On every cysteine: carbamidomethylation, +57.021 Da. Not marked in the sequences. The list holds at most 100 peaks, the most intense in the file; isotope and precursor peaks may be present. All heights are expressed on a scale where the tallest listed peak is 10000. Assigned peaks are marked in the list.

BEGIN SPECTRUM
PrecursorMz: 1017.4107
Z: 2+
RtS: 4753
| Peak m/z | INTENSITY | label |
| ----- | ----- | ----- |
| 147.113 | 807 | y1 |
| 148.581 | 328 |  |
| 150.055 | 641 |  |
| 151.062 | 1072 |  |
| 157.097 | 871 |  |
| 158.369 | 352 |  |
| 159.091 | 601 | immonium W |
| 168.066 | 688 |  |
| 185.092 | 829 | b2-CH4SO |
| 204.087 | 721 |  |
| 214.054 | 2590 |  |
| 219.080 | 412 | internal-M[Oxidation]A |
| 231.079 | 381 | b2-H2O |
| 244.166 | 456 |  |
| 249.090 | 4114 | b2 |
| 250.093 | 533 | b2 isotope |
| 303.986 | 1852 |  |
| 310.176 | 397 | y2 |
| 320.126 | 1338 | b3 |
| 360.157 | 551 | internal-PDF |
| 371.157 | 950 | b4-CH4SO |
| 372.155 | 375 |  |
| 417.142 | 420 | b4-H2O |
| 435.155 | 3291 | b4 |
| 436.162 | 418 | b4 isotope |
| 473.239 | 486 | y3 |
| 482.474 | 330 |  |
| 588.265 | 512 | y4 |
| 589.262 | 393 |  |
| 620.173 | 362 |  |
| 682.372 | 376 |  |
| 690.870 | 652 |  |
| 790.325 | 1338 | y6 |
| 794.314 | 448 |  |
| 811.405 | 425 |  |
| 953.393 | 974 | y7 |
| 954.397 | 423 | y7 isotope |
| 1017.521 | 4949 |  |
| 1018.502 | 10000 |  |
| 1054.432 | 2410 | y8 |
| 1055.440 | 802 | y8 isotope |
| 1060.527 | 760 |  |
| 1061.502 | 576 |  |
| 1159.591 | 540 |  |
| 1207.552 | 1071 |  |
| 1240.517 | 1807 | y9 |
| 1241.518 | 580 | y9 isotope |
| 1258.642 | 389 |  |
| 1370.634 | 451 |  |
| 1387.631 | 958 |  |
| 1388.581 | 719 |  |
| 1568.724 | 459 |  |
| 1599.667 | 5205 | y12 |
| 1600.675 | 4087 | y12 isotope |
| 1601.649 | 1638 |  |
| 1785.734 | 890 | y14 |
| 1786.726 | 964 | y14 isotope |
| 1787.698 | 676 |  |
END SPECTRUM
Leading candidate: TM[Oxidation]ADPDFWTYSDDYYK - 99%
Modified residues: oxidation on M2
Chemical formula: C93H120N18O32S
Protein match: RING-type E3 ubiquitin transferase (PJA1, Q0V7P2)
Organism: Bos taurus

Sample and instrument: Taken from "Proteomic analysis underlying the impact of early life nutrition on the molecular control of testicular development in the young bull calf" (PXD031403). Sample species: Bos taurus. Sample conditions: material: testes parenchyma. Proteins were digested with trypsin. The instrument was Q Exactive, and the fragmentation method was HCD.